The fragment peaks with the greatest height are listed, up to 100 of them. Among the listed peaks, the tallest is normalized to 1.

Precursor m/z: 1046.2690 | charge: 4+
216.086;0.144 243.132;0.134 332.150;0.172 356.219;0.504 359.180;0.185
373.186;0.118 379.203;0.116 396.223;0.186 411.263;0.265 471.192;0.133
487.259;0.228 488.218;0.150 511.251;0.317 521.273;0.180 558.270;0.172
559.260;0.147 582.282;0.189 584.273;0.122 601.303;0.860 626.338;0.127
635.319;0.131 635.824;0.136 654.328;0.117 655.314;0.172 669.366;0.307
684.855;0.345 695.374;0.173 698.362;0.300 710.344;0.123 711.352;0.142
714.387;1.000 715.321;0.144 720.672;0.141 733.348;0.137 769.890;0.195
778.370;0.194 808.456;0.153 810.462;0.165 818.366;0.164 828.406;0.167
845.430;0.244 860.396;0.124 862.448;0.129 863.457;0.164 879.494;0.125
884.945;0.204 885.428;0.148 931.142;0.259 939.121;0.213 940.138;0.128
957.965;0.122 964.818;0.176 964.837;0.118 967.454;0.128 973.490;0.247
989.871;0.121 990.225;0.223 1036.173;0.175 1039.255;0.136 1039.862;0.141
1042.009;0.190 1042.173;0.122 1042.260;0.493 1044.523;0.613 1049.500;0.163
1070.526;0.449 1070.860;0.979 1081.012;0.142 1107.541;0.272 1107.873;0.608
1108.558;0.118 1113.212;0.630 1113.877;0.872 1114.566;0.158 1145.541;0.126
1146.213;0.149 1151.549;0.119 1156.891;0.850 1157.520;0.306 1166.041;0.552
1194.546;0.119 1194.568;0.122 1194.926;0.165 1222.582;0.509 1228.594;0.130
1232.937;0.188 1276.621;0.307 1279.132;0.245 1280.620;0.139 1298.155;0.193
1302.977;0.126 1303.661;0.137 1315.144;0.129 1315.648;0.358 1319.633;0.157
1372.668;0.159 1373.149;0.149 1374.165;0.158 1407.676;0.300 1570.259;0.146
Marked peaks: 626.338 [y10++] | 957.965 [y15++] | 720.672 [y17+++] | 1166.041 [y19++] | 1222.582 [y20++] | 1279.132 [y21++] | 1407.676 [y24++] | 1070.526 [y28+++] | 1113.212 [y29+++] | 1156.891 [y30+++] | 356.219 [b3] | 487.259 [b4] | 601.303 [b5] | 714.387 [b6] | 845.430 [b7] | 973.490 [b8] | 1044.523 [b9] | 1107.873 [b29+++] | 1302.977 [b34+++] | 1157.520 [y19-NH3++] | 584.273 [b5-NH3] | 828.406 [b7-NH3] | 1042.009 [prec-NH3++++] | 396.223 [internal APQV] | 488.218 [internal LEMN] | 511.251 [internal PQVAD] | 1042.260 [prec-NH3++++ M+1] | 1070.860 [y28+++ M+1]
Ranked matches:
* LLEMNLMQAPQVADAILGNNMFTHYDRPHIAQLC(cam)EK [0.90]
Elemental formula: C182H289N51O54S4 | Bond coverage: 16 of 35 | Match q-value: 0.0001

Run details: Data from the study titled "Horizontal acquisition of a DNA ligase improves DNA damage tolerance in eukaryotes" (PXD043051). The analysed material came from Adineta vaga. Experimental condition: material: whole animal soluble protein extract. Proteolysis: trypsin. Measurements were performed with timsTOF Pro as the instrument.